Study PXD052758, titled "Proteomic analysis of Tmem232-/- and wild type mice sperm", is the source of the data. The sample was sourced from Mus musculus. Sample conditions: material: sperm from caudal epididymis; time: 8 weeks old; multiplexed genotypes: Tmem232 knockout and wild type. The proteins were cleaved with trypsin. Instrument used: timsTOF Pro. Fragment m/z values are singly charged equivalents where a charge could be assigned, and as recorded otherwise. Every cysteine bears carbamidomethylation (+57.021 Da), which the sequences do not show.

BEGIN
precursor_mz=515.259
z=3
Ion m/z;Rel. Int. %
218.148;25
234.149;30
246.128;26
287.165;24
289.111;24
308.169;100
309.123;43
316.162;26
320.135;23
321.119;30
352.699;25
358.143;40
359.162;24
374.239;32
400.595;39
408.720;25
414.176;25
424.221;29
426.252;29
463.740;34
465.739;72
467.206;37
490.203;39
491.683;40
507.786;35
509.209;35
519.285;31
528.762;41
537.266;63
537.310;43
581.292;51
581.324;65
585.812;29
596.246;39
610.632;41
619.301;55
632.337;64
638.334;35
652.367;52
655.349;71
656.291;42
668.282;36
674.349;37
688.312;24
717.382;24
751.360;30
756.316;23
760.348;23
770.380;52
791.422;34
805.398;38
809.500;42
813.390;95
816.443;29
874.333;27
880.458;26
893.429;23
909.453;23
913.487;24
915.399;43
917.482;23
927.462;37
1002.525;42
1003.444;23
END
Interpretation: GHLYFLSGNHAEAK
Reliability: fairly high
Other contenders: none found
Chemical formula: C70H102N20O20; Theoretical neutral mass: 1542.7579 Da; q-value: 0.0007; Protein: Cilia- and flagella-associated protein 70 (Cfap70, D3YVL2); Position in protein: 990-1003; Taxon: Mus musculus; Stretches of unproven order: G1-L3, F5-E12, A13-K14
Explained peaks: 218.148 y2; 308.169 b3; 537.266 y10^2+